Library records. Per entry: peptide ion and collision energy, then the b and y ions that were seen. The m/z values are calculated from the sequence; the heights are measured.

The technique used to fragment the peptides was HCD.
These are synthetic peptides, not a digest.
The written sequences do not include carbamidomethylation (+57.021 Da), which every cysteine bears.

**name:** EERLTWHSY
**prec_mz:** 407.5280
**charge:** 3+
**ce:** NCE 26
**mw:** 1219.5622
|| mass/charge || Relative || ion ||
|| 182.081 || 165 || y1 ||
|| 259.092 || 12 || b2 ||
|| 269.113 || 144 || y2 ||
|| 296.629 || 39 || y4++ ||
|| 347.153 || 159 || y5++ ||
|| 406.172 || 493 || y3 ||
|| 415.194 || 42 || b3 ||
|| 476.735 || 22 || b7++ ||
|| 481.746 || 146 || y7++ ||
|| 520.251 || 78 || b8++ ||
|| 528.278 || 58 || b4 ||
|| 546.267 || 242 || y8++ ||
|| 592.251 || 999 || y4 ||
|| 629.325 || 18 || b5 ||
|| 693.299 || 461 || y5 ||
|| 815.405 || 14 || b6 ||

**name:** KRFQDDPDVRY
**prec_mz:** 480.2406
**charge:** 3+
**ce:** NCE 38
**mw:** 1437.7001
|| mass/charge || Relative || ion ||
|| 182.081 || 36 || y1 ||
|| 216.640 || 48 || b3++ ||
|| 280.669 || 15 || b4++ ||
|| 285.203 || 40 || b2 ||
|| 325.169 || 168 || y5++ ||
|| 338.182 || 110 || y2 ||
|| 395.696 || 78 || b6++ ||
|| 432.272 || 48 || b3 ||
|| 437.251 || 999 || y3 ||
|| 444.222 || 8 || b7++ ||
|| 501.736 || 13 || b8++ ||
|| 551.270 || 12 || b9++ ||
|| 552.278 || 358 || y4 ||
|| 560.330 || 96 || b4 ||
|| 649.330 || 496 || y5 ||
|| 655.810 || 14 || y10++ ||
|| 675.357 || 137 || b5 ||
|| 764.357 || 24 || y6 ||
|| 790.384 || 135 || b6 ||
|| 879.384 || 17 || y7 ||
|| 1002.464 || 9 || b8 ||

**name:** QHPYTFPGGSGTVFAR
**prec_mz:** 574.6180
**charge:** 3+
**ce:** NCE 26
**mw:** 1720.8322
|| mass/charge || Relative || ion ||
|| 175.119 || 34 || y1 ||
|| 246.156 || 17 || y2 ||
|| 246.650 || 8 || y4++ ||
|| 266.125 || 85 || b2 ||
|| 314.148 || 6 || b5++ ||
|| 393.224 || 153 || y3 ||
|| 436.208 || 39 || b7++ ||
|| 464.719 || 12 || b8++ ||
|| 474.749 || 999 || y10++ ||
|| 492.293 || 140 || y4 ||
|| 526.241 || 13 || b4 ||
|| 548.283 || 35 || y11++ ||
|| 593.341 || 97 || y5 ||
|| 627.289 || 132 || b5 ||
|| 650.362 || 214 || y6 ||
|| 737.394 || 111 || y7 ||
|| 774.357 || 387 || b6 ||
|| 774.367 || 387 || b15++ ||
|| 794.416 || 151 || y8 ||
|| 851.437 || 335 || y9 ||
|| 928.431 || 28 || b8 ||
|| 948.490 || 208 || y10 ||
|| 985.453 || 34 || b9 ||

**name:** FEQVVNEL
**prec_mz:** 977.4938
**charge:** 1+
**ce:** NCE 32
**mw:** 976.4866
|| mass/charge || Relative || ion ||
|| 261.145 || 15 || y2 ||
|| 277.118 || 255 || b2 ||
|| 375.187 || 39 || y3 ||
|| 405.177 || 999 || b3 ||
|| 474.256 || 18 || y4 ||
|| 504.245 || 394 || b4 ||
|| 603.314 || 63 || b5 ||
|| 717.357 || 14 || b6 ||
|| 846.399 || 44 || b7 ||

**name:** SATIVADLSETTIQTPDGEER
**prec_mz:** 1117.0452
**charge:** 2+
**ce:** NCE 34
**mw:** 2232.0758
|| mass/charge || Relative || ion ||
|| 159.076 || 69 || b2 ||
|| 175.119 || 459 || y1 ||
|| 260.124 || 548 || b3 ||
|| 304.162 || 334 || y2 ||
|| 373.208 || 270 || b4 ||
|| 472.277 || 68 || b5 ||
|| 490.226 || 999 || y4 ||
|| 658.341 || 101 || b7 ||
|| 702.305 || 645 || y6 ||
|| 803.353 || 262 || y7 ||
|| 931.412 || 262 || y8 ||
|| 1044.496 || 209 || y9 ||
|| 1145.543 || 70 || y10 ||
|| 1246.591 || 212 || y11 ||
|| 1375.634 || 84 || y12 ||
|| 1462.666 || 218 || y13 ||
|| 1575.750 || 89 || y14 ||

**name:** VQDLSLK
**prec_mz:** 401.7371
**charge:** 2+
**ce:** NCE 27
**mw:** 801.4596
|| mass/charge || Relative || ion ||
|| 147.113 || 112 || y1 ||
|| 228.134 || 196 || b2 ||
|| 230.660 || 3 || y4++ ||
|| 260.197 || 110 || y2 ||
|| 343.161 || 38 || b3 ||
|| 347.229 || 188 || y3 ||
|| 352.203 || 50 || y6++ ||
|| 460.313 || 209 || y4 ||
|| 543.277 || 4 || b5 ||
|| 575.340 || 999 || y5 ||
|| 703.398 || 779 || y6 ||

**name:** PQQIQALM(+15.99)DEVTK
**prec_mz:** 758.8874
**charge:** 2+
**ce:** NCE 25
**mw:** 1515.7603
|| mass/charge || Relative || ion ||
|| 147.113 || 41 || y1 ||
|| 226.119 || 999 || b2 ||
|| 248.160 || 352 || y2 ||
|| 347.229 || 121 || y3 ||
|| 354.177 || 839 || b3 ||
|| 467.261 || 622 || b4 ||
|| 476.271 || 178 || y4 ||
|| 591.298 || 155 || y5 ||
|| 595.320 || 344 || b5 ||
|| 646.332 || 49 || y11++ ||
|| 666.357 || 265 || b6 ||
|| 710.361 || 159 || y12++ ||
|| 738.334 || 270 || y6 ||
|| 779.441 || 170 || b7 ||
|| 851.418 || 315 || y7 ||
|| 922.455 || 618 || y8 ||
|| 926.476 || 105 || b8 ||
|| 1041.503 || 128 || b9 ||
|| 1050.514 || 868 || y9 ||
|| 1163.598 || 557 || y10 ||
|| 1170.546 || 54 || b10 ||
|| 1269.614 || 135 || b11 ||
|| 1291.656 || 745 || y11 ||
|| 1370.662 || 91 || b12 ||

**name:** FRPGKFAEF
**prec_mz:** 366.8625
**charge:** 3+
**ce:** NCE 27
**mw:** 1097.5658
|| mass/charge || Relative || ion ||
|| 166.086 || 999 || y1 ||
|| 201.118 || 27 || b3++ ||
|| 293.677 || 33 || b5++ ||
|| 304.177 || 350 || b2 ||
|| 367.211 || 582 || b6++ ||
|| 402.729 || 147 || b7++ ||
|| 458.251 || 118 || b4 ||
|| 467.251 || 184 || b8++ ||
|| 476.256 || 59 || y8++ ||
|| 586.346 || 188 || b5 ||
|| 733.414 || 68 || b6 ||

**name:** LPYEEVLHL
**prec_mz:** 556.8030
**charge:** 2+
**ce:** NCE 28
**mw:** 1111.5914
|| mass/charge || Relative || ion ||
|| 132.102 || 7 || y1 ||
|| 211.144 || 78 || b2 ||
|| 269.161 || 107 || y2 ||
|| 374.207 || 15 || b3 ||
|| 382.245 || 33 || y3 ||
|| 451.735 || 32 || y7++ ||
|| 481.313 || 23 || y4 ||
|| 491.256 || 110 || b8++ ||
|| 500.261 || 999 || y8++ ||
|| 503.250 || 16 || b4 ||
|| 610.356 || 65 || y5 ||
|| 632.293 || 13 || b5 ||
|| 731.361 || 67 || b6 ||
|| 739.398 || 139 || y6 ||
|| 844.445 || 43 || b7 ||
|| 902.462 || 232 || y7 ||
|| 981.504 || 12 || b8 ||
|| 999.515 || 108 || y8 ||

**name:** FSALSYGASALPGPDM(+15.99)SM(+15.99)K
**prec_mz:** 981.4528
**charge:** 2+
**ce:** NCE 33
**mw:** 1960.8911
|| mass/charge || Relative || ion ||
|| 147.113 || 8 || y1 ||
|| 235.108 || 47 || b2 ||
|| 294.148 || 18 || y2 ||
|| 306.145 || 134 || b3 ||
|| 381.180 || 27 || y3 ||
|| 419.229 || 43 || b4 ||
|| 506.261 || 35 || b5 ||
|| 528.216 || 95 || y4 ||
|| 669.324 || 53 || b6 ||
|| 726.346 || 10 || b7 ||
|| 740.295 || 78 || y6 ||
|| 797.317 || 67 || y7 ||
|| 884.415 || 14 || b9 ||
|| 894.370 || 999 || y8 ||
|| 955.452 || 21 || b10 ||
|| 1007.454 || 133 || y9 ||
|| 1068.536 || 8 || b11 ||
|| 1078.491 || 48 || y10 ||
|| 1165.523 || 104 || y11 ||
|| 1236.560 || 31 || y12 ||
|| 1293.581 || 78 || y13 ||
|| 1456.645 || 23 || y14 ||
|| 1543.677 || 17 || y15 ||

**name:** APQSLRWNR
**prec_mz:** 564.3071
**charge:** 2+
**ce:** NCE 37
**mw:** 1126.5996
|| mass/charge || Relative || ion ||
|| 169.097 || 333 || b2 ||
|| 175.119 || 999 || y1 ||
|| 289.162 || 125 || y2 ||
|| 297.156 || 105 || b3 ||
|| 316.175 || 124 || y4++ ||
|| 372.717 || 68 || y5++ ||
|| 384.188 || 85 || b4 ||
|| 416.233 || 113 || y6++ ||
|| 475.241 || 366 || y3 ||
|| 480.262 || 109 || y7++ ||
|| 497.272 || 35 || b5 ||
|| 528.789 || 824 || y8++ ||
|| 631.342 || 647 || y4 ||
|| 653.373 || 154 || b6 ||
|| 744.426 || 30 || y5 ||
|| 831.458 || 74 || y6 ||
|| 839.452 || 72 || b7 ||
|| 953.495 || 496 || b8 ||
|| 959.517 || 64 || y7 ||

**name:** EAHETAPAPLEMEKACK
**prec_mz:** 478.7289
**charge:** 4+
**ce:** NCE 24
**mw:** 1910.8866
|| mass/charge || Relative || ion ||
|| 147.113 || 13 || y1 ||
|| 201.087 || 2 || b2 ||
|| 284.622 || 10 || b5++ ||
|| 307.143 || 10 || y2 ||
|| 320.140 || 46 || b6++ ||
|| 338.146 || 12 || b3 ||
|| 368.667 || 138 || b7++ ||
|| 369.184 || 203 || y9+++ ||
|| 378.181 || 12 || y3 ||
|| 383.683 || 10 || y6++ ||
|| 404.185 || 34 || b8++ ||
|| 425.214 || 502 || y11+++ ||
|| 448.204 || 9 || y7++ ||
|| 448.893 || 3 || y12+++ ||
|| 467.188 || 17 || b4 ||
|| 504.746 || 41 || y8++ ||
|| 506.276 || 9 || y4 ||
|| 553.273 || 999 || y9++ ||
|| 568.236 || 74 || b5 ||
|| 571.276 || 4 || y15+++ ||
|| 588.791 || 136 || y10++ ||
|| 635.318 || 10 || y5 ||
|| 637.318 || 460 || y11++ ||
|| 639.273 || 252 || b6 ||
|| 672.836 || 4 || y12++ ||
|| 766.359 || 20 || y6 ||
|| 807.363 || 27 || b8 ||
|| 895.401 || 41 || y7 ||
|| 1008.485 || 10 || y8 ||
|| 1105.538 || 20 || y9 ||